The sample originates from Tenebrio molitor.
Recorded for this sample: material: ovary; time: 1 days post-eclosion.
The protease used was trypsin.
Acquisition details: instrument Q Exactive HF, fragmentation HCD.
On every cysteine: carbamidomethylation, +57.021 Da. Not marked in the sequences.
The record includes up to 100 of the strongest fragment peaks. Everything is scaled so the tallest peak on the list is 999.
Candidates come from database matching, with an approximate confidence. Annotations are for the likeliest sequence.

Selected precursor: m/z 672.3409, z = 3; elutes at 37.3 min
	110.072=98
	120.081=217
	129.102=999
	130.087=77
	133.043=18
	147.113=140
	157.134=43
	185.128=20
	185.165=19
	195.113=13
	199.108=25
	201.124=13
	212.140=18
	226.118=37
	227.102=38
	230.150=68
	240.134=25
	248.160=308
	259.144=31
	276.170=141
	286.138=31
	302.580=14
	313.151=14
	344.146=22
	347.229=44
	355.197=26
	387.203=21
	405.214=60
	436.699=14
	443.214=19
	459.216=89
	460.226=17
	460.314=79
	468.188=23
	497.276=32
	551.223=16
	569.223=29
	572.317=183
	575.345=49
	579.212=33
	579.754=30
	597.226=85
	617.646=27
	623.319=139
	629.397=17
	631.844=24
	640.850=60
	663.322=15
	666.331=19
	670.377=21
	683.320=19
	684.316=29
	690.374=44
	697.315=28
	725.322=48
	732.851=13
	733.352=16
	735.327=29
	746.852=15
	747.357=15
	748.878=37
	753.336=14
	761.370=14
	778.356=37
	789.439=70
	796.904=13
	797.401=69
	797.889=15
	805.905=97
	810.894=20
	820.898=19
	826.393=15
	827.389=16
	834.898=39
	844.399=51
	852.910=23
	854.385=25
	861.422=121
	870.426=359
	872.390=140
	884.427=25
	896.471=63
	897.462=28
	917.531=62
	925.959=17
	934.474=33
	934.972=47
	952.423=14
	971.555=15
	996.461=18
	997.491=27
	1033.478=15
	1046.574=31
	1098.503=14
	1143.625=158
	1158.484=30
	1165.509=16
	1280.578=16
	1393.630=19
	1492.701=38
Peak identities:
y1 +K: 147.113
y2 +T: 248.160
y3 +V: 347.229
y4 +L: 460.314
y5 +D: 575.345
y6 +D: 690.374
y7 +V: 789.439
y8 +K: 917.531
y9 +E: 1046.574
y10 +P: 1143.625
y10^2+: 572.317
y11^2+ +H: 640.850
y13^2+ +SE: 748.878
y14^2+ +N: 805.905
y15^2+ +E: 870.426
y16^2+ +K: 934.474
y16^3+: 623.319
b2 +FK: 276.170
b3 +E: 405.214
b6 +NSE: 735.327
b7 +H: 872.390
b7^2+: 436.699
b13^2+: 778.356
b14^2+ +L: 834.898
b15^2+ +V: 884.427
y1-H2O: 129.102
y1-NH3: 130.087
y2-H2O: 230.150
y11-H2O^2+: 631.844
y14-H2O^2+: 796.904
y15-H2O^2+: 861.422
b2-NH3: 259.144
b3-H2O: 387.203
b7-H2O: 854.385
b8-NH3: 952.423
b16-H2O^2+: 925.959
a7: 844.399
p-H2O^3+: 666.331
PE-CO internal: 199.108
VT internal: 201.124
PE internal: 227.102
DDL internal: 344.146
PEK internal: 355.197
VDDL internal: 443.214
PEKVDD internal: 684.316
imm. H: 110.072
imm. F: 120.081
y16^2+ isotope: 934.972
Shortlist: {"FKENSEHPEKVDDLVTK": 0.99}
Modifications: none; Elemental formula: C88H139N23O31; Monoisotopic mass: 2014.0007 Da; Mass error: +0.1 ppm; Share of listed intensity explained: 77%; Protein match: Uncharacterized protein (GEV33_006798, A0A8J6HLZ5); Position in protein: 318-334; Measured neutral mass: 2014.001 Da